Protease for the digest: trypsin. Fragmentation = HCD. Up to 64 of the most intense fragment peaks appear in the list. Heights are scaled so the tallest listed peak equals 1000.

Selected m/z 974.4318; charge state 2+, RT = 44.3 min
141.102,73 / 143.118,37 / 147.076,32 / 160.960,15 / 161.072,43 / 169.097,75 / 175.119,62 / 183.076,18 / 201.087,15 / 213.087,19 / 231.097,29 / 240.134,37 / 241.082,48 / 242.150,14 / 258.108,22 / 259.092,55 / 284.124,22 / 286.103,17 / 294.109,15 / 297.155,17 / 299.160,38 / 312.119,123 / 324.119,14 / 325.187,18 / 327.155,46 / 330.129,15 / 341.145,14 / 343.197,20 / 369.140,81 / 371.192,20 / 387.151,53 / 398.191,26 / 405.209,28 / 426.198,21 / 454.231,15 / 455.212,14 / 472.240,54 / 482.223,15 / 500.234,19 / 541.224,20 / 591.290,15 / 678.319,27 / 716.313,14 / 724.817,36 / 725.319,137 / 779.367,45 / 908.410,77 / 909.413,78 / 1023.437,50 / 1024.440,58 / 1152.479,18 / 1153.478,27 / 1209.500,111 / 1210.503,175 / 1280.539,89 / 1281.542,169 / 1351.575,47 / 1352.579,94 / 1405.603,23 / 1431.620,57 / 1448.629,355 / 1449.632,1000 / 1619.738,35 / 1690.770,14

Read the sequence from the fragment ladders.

Converting the precursor at m/z 974.4318 (2+) to neutral mass gives 1946.849 Da.

Reading the y ions from the C-terminus, with water plus a proton (19.018) as the start:
y1 175.119: +156.101 = R
y3 405.209: +230.090 = a gap that may be E + T, or M + V (this step gives no order)
y4 591.290: +186.081 = W
y5 678.319: +87.029 = S
y6 779.367: +101.048 = T
y7 908.410: +129.043 = E
y8 1023.437: +115.027 = D
y9 1152.479: +129.042 = E
y10 1209.500: +57.021 = G
y11 1280.539: +71.039 = A
y12 1351.575: +71.036 = A
y13 1448.629: +97.054 = P
Subtracting the last y ion from MH+: 499.23 = a gap that this step does not resolve

Here is the b series, read from the N-terminus and starting from a proton (1.007):
b2 259.092: +258.085 = maybe E + E
b3 330.129: +71.037 = A
b4 387.151: +57.022 = G
b5 500.234: +113.083 = L/I

Combined: (258.085 Da)AGLPAAGEDETSW(230.090 Da)R. These steps give only the mass of each gap. Any L could be I.

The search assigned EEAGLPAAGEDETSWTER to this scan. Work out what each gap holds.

258.085 = EE (calculated 258.085)
230.090 = TE (calculated 230.090)
Its calculated mass is 1946.849 Da, and the precursor gives 1946.849.

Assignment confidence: very high
Fragment annotation: 175.119 -> y1, 231.097 -> a2, 240.134 -> internal-PAA, 241.082 -> b2-H2O, 242.150 -> internal-AGL, 258.108 -> internal-EAG, 259.092 -> b2, 297.155 -> internal-PAAG, 312.119 -> b3-H2O, 330.129 -> b3, 369.140 -> b4-H2O, 371.192 -> internal-EAGL, 387.151 -> b4, 405.209 -> y3, 426.198 -> internal-PAAGE, 472.240 -> a5, 482.223 -> b5-H2O, 500.234 -> b5, 541.224 -> internal-PAAGED, 591.290 -> y4, 678.319 -> y5, 724.817 -> y13^2, 779.367 -> y6, 908.410 -> y7, 909.413 -> y7 isotope, 1023.437 -> y8, 1024.440 -> y8 isotope, 1152.479 -> y9, 1209.500 -> y10, 1280.539 -> y11, 1351.575 -> y12, 1448.629 -> y13